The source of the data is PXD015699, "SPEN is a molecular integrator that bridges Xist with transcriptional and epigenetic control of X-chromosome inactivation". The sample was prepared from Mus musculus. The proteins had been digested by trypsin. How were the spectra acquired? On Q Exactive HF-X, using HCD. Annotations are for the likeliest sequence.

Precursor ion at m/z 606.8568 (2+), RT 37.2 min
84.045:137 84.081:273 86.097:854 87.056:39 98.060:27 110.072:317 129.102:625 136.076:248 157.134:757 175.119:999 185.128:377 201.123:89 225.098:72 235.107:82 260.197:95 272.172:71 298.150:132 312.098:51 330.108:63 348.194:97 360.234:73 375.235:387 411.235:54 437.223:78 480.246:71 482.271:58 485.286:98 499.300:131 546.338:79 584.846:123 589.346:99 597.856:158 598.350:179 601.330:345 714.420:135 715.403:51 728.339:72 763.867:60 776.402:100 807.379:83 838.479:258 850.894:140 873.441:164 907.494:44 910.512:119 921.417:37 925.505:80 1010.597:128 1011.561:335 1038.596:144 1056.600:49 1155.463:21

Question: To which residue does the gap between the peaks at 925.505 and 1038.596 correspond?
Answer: gap=113.091; residue=leucine or isoleucine (L/I); residue mass=113.084

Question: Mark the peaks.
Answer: y1 +R at 175.119 | y3 +SL at 375.235 | y5 +PE at 601.330 | y6 +I at 714.420 | b2 +AI at 185.128 | b5 +TGR at 499.300 | b8 +IPE at 838.479 | b9 +S at 925.505 | b10 +L at 1038.596 | y8-NH3 at 910.512 | y9-NH3 at 1011.561 | b5-NH3 at 482.271 | b9-H2O at 907.494 | a2 at 157.134 | a10 at 1010.597 | precursor-H2O²⁺ at 597.856 | int. SL at 201.123 | immonium E-H2O at 84.045 | immonium L/I at 86.097

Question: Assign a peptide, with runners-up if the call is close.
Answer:
  AITGRIPESLR	secure